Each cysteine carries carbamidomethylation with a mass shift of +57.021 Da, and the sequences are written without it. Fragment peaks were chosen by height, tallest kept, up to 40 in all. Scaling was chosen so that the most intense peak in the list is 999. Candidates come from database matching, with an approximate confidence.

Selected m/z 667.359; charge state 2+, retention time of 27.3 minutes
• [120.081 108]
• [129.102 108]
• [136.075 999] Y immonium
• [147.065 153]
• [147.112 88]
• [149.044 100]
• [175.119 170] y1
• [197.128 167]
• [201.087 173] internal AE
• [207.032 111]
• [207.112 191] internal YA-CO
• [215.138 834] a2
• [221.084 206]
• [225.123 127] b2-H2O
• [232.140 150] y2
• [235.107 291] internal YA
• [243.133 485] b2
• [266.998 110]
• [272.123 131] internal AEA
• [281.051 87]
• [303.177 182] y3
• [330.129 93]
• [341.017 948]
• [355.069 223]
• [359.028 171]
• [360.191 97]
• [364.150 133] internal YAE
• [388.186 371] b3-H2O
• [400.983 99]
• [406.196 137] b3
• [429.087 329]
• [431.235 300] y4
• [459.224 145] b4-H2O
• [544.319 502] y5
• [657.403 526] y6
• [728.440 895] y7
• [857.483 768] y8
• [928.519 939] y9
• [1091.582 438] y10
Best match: ELYAEALIQAGR (firm, 99%)
Modifications: none
Calculated monoisotopic mass: 1332.7038 Da
Explained intensity: 74%
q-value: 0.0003
Measured neutral mass: 1332.703 Da

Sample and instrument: Conditions of this sample: material: biological traces on historical clothing; extract: SDS-PAGE single band, trypsin digest. Proteins were cut into peptides with trypsin. Note that the instrument was Orbitrap Astral.